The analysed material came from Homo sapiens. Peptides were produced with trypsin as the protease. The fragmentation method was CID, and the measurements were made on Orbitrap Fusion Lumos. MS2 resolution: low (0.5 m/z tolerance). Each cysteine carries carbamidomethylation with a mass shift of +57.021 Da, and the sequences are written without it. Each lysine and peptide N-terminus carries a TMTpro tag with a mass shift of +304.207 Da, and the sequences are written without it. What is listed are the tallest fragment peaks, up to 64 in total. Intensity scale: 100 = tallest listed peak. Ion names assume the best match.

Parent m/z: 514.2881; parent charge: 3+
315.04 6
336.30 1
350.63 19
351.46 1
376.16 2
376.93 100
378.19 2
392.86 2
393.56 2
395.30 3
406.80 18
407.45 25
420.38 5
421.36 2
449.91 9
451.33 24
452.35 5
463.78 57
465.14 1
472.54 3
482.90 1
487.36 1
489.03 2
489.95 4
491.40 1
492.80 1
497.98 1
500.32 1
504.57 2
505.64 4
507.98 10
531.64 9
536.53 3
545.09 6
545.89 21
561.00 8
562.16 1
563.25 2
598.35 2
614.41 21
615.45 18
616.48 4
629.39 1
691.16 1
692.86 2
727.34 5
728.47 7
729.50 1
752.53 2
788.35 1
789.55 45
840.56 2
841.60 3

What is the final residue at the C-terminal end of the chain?
Lysine, symbol K.

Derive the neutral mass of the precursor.
Result 1539.842 Da; calc: (m/z − 1.00728) × 3.

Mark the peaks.
451.33 is y1 +K, 376.93 is y4++ +PGF, 489.95 is y6++ +PE, 789.55 is b4, 395.30 is b4++, 545.89 is b7++ +PGF, 452.35 is y1 13C

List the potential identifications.
1. EEPEPGFK (confidence 90%)

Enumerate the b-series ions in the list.
b4 and b7.

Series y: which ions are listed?
y1, y4 and y6.

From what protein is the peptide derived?
Glutamine--tRNA ligase (QARS1, P47897), residues 621 to 628.